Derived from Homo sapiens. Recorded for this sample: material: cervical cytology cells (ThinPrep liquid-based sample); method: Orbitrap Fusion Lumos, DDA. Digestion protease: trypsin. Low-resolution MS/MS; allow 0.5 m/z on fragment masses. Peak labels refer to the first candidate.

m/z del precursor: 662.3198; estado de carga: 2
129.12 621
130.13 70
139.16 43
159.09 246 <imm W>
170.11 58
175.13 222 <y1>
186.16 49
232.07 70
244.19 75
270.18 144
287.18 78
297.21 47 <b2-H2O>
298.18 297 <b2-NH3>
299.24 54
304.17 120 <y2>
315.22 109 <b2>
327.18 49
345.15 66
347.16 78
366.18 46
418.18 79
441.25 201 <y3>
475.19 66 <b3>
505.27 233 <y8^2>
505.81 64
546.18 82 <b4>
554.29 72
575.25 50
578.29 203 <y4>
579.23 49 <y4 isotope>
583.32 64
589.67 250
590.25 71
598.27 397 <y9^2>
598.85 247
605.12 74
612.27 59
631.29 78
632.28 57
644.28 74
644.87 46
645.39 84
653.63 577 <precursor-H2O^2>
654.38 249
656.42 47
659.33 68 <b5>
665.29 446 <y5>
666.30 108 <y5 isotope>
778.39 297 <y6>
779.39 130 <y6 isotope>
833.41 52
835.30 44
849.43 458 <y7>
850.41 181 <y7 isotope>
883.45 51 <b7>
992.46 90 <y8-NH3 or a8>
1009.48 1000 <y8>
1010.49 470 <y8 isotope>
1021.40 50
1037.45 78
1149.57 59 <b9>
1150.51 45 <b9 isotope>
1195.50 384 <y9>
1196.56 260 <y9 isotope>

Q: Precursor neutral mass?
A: Multiplying (m/z − 1.00728) by 2 gives a neutral mass of 1322.625 Da.

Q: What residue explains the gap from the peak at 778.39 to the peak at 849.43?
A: Between the peaks lies a gap of 71.04, matching alanine (A), for which the residue mass is 71.04.

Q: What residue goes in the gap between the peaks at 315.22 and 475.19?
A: The separation is 159.97, consistent with cysteine (C) with carbamidomethylation at residue mass 160.03.

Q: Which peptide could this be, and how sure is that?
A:
* KWC[Carbamidomethyl]ALSHHER | 99%

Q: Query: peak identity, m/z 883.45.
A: That peak, m/z 883.45, is b7: the first 7 residues (KWCALSH), charge 1+.

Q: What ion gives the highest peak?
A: The signal at m/z 1009.48 corresponds to y8, namely the last 8 residues (CALSHHER), charge 1+.